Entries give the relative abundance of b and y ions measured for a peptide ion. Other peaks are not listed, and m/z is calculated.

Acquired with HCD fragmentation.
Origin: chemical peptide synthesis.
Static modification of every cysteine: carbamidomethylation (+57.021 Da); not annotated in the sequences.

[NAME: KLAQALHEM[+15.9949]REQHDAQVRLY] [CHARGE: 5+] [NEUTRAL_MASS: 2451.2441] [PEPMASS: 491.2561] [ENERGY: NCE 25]
      m/z    Height Annotation
  182.081       555        y1
  242.186        33        b2
  275.671        61      y4^2
  295.165        36        y2
  339.700       134      y5^2
  375.219        45      y6^2
  381.735        77      b7^2
  446.256       125      b8^2
  451.266       385        y3
  472.244       264     y11^3
  512.319       223        b5
  521.256       358     y12^3
  530.272       138     b13^3
  550.335       999        y4
  592.293       543     b15^3
  609.957       636     y14^3
  634.979       281     b16^3
  647.651        95     y15^3
  671.330       210     y16^3
  678.393       729        y5
  714.017       140     y17^3
  737.696        98     y18^3

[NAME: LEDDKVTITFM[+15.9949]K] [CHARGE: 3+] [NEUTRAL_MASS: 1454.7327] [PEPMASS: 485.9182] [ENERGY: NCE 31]
      m/z    Height Annotation
  147.113       238        y1
  243.134       586        b2
  271.636        56      y4^2
  294.148       503        y2
  358.161        57        b3
  401.203        54      b7^2
  441.217       407        y3
  473.188        57        b4
  492.283       223      y8^2
  542.264       999        y4
  549.797       287      y9^2
  601.283        98        b5
  607.310       663     y10^2
  655.348       361        y5
  671.832       728     y11^2
  700.351       155        b6
  756.396       914        y6
  801.399       241        b7
  855.464       407        y7
  914.483        28        b8
  983.559        34        y8
 1098.586        22        y9

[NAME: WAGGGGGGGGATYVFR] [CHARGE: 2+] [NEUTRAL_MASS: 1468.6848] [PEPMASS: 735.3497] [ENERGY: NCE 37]
      m/z    Height Annotation
  175.119       362        y1
  258.124       165        b2
  315.145        68        b3
  322.187       190        y2
  421.256       121        y3
  584.319       172        y4
  685.367       314        y5
  756.404       138        y6
  813.425       226        y7
  870.447       317        y8
  927.468       360        y9
  984.490       421       y10
 1041.511       362       y11
 1098.533       297       y12
 1155.554       332       y13
 1212.576       999       y14
 1283.613       543       y15

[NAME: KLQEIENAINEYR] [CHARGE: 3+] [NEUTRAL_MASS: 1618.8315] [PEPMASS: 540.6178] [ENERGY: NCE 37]
      m/z    Height Annotation
  175.119       153        y1
  242.186        29        b2
  250.147         4      b4^2
  291.138         5      y4^2
  306.689         3      b5^2
  338.182       376        y2
  347.680         5      y5^2
  370.245        57        b3
  383.198        21      y6^2
  463.751        42      b8^2
  467.225       105        y3
  499.287       114        b4
  581.268       999        y4
  612.372       142        b5
  694.352       313        y5
  741.414       124        b6
  765.389        82        y6
  855.457       121        b7
  879.432        62        y7
  926.494       105        b8
 1008.474        10        y8

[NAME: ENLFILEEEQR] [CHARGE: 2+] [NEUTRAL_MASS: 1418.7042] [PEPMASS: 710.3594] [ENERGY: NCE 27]
      m/z    Height Annotation
  175.119        61        y1
  244.093       615        b2
  303.178       114        y2
  357.177       532        b3
  402.198         7      y6^2
  432.220        98        y3
  458.740        13      y7^2
  504.245       200        b4
  532.275        13      y8^2
  561.263       224        y4
  588.817        12      y9^2
  617.329        88        b5
  690.305       460        y5
  730.413        22        b6
  803.389       999        y6
  859.456         6        b7
  916.473       625        y7
  988.499         2        b8
 1063.542       419        y8
 1117.541         2        b9
 1176.626        95        y9
 1290.669         2       y10

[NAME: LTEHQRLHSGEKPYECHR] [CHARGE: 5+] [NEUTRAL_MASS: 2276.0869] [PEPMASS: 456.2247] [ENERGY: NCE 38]
      m/z    Height Annotation
  156.593        20      y2^2
  175.119       633        y1
  215.139        47        b2
  236.608        63      y3^2
  287.794        19      y6^3
  312.178       219        y2
  382.661        72      y5^2
  383.204        52      b6^2
  387.204        43     b10^3
  431.187       439      y6^2
  472.209       606        y3
  472.916        21     b12^3
  481.241        27        b4
  495.235       120      y7^2
  556.939        23     y13^3
  599.625       108     y14^3
  601.251       825        y4
  631.783       114     y10^2
  644.823        26     b11^2
  645.311       143     y15^3
  700.312        22     y11^2
  764.314       643        y5
  861.367       999        y6
  898.934        23     y14^2
  903.450        20     b15^2
  989.462        55        y7
 1175.526        35        y9
 1262.558        24       y10

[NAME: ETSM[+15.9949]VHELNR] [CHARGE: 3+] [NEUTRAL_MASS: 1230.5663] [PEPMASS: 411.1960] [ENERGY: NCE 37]
      m/z    Height Annotation
  175.119       307        y1
  231.098         9        b2
  289.162       189        y2
  334.677       987      y5^2
  384.212       179      y6^2
  402.246       517        y3
  457.729        45      y7^2
  472.213         8      b8^2
  501.245        77      y8^2
  531.289       999        y4
  668.347       851        y5
  767.416       330        y6

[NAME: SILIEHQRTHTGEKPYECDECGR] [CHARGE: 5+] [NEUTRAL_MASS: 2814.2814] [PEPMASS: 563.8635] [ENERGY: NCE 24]
      m/z    Height Annotation
  196.589        25      y3^2
  201.123       999        b2
  232.140        65        y2
  314.207       111        b3
  392.171       245        y3
  398.639        26      y6^2
  521.214       121        y4
  534.217        55     y13^3
  608.333        39     b10^2
  636.241        67        y5
  708.306        79     y17^3
  750.298        58     y12^2
  753.992        46     y18^3
  765.699        90     b19^3
  797.006       160     y19^3
  808.713        43     b20^3

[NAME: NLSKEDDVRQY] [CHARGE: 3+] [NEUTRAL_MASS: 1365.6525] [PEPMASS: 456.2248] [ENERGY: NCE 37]
      m/z    Height Annotation
  182.081       197        y1
  228.134        72        b2
  310.140        78        y2
  315.166         9        b3
  451.217        25      b8^2
  466.241       719        y3
  526.754       148      y8^2
  529.267         7      b9^2
  565.309       999        y4
  570.270       134      y9^2
  680.336       268        y5
  795.363       315        y6
  924.406       643        y7
 1052.501        27        y8
 1139.533        11        y9

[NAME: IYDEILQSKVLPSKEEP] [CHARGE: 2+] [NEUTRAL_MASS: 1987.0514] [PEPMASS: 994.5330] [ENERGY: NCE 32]
      m/z    Height Annotation
  116.071       212        y1
  277.155       428        b2
  392.182       494        b3
  521.224       999        b4
  634.308       620        b5
  686.336       738        y6
  872.480       492     b15^2
  937.001       529     b16^2
 1026.583       337        y9
 1189.646       539       b10
 1302.730       685       b11